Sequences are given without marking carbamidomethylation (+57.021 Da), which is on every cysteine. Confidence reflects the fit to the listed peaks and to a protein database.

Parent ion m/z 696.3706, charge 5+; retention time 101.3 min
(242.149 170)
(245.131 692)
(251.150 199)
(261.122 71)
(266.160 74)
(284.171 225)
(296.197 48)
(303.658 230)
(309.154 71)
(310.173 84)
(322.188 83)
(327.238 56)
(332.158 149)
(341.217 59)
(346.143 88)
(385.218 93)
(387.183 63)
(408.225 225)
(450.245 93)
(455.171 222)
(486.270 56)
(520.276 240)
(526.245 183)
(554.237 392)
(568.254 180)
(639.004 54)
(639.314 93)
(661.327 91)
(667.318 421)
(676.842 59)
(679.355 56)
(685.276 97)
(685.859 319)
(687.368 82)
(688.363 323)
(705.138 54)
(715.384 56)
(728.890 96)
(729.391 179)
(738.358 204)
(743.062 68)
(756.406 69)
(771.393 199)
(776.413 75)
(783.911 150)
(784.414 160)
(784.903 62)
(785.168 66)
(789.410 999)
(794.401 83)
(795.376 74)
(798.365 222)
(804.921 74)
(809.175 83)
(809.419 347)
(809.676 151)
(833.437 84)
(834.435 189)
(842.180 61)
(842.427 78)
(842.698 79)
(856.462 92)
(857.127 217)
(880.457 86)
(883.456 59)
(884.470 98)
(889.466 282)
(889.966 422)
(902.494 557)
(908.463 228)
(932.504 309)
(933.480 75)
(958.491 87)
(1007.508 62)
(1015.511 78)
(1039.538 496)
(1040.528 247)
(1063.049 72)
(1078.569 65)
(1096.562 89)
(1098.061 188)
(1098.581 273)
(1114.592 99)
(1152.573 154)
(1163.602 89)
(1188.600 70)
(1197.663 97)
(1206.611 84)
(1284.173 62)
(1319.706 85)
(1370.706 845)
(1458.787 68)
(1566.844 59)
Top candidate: LMVDMAHIAGLVAAGLHPNPVPYAHITTTTTHK
Estimated probability: 0.99
Modified residues: none
Formula: C156H249N43O43S2
Precursor mass error: +3.0 ppm
Matched intensity: 56%
Bond coverage: 17 of 32
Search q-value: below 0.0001
Protein: Serine hydroxymethyltransferase (glyA, A0AAX1K3T8)
Residues: 198-230
Stretches of unproven order: L1-M2, V3-H7, A9-L11, A14-L16, P18-N19, P20-V21, P22-A24, H32-K33
Peak assignments: 242.15 is internal IAG; 245.13 is b2; 251.15 is internal HI; 261.12 is internal PY; 266.16 is y2-H2O; 284.17 is y2; 309.15 is internal PNP; 322.19 is internal AHI; 332.16 is internal PYA; 341.22 is internal AGLV; 346.14 is internal MVD; 385.22 is y3; 408.23 is internal PNPV; 455.17 is internal DMAH; 486.27 is y4; 520.28 is y9(2+); 639.00 is y17(3+); 676.84 is y12-H2O(2+); 685.86 is y12(2+); 688.36 is y6; 743.06 is y21(3+); 771.39 is y7-H2O; 783.91 is y14(2+); 784.41 is y14(2+) M+1; 789.41 is y7; 798.37 is b7; 856.46 is y25(3+); 880.46 is y16-H2O(2+); 884.47 is y8-H2O; 889.47 is y16(2+); 889.97 is y16(2+) M+1; 902.49 is y8; 1039.54 is y9; 1078.57 is y20(2+); 1152.57 is b11; 1163.60 is y22(2+); 1284.17 is y25(2+); 1370.71 is y12; 1566.84 is y14

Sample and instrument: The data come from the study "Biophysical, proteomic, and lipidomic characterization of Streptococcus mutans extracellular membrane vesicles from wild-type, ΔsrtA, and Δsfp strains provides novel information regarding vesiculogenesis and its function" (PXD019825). The material is from Streptococcus mutans serotype C. Sample conditions: material: cytoplasmic membrane; medium: Terleckyj defined medium; genotype: wild type. Protein digestion was performed with trypsin. Data were collected on Q Exactive HF.